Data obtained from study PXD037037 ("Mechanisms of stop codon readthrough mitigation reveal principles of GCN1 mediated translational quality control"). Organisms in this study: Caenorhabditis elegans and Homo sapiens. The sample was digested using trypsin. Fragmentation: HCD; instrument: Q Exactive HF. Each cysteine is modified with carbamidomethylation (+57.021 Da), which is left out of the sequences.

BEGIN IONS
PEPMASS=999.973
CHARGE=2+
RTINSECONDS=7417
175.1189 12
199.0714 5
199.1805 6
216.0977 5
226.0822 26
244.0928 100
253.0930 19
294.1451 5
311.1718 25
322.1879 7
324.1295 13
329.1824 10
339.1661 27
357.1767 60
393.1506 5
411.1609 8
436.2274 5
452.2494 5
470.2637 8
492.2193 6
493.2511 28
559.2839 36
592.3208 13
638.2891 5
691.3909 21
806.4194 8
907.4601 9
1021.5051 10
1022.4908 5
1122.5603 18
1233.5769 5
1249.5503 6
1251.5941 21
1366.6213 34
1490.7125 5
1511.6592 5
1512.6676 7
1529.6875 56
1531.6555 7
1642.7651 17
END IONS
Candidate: ENIIYDETNTDVVGNFR
Reliability: very strong
Alternative assignments: -
Modifications: none | Theoretical neutral mass: 1997.9330 Da | Backbone bonds with an ion: 15 of 16 | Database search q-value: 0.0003 | From protein: Transthyretin-like family protein (ttr-50, G5EE48) | Location: 81-97 | Protein's organism: Caenorhabditis elegans
Assignments:
y1	175.1189
a2	216.0977
b2-H2O	226.0822
b2	244.0928
y2	322.1879
a3	329.1824
b3-H2O	339.1661
b3	357.1767
y3	436.2274
b4-H2O	452.2494
b4	470.2637
y4	493.2511
y5	592.3208
y6	691.3909
y7	806.4194
y8	907.4601
y9	1021.5051
y10	1122.5603
y11-H2O	1233.5769
y11	1251.5941
y12	1366.6213
y13-NH3	1512.6676
y13	1529.6875
y14	1642.7651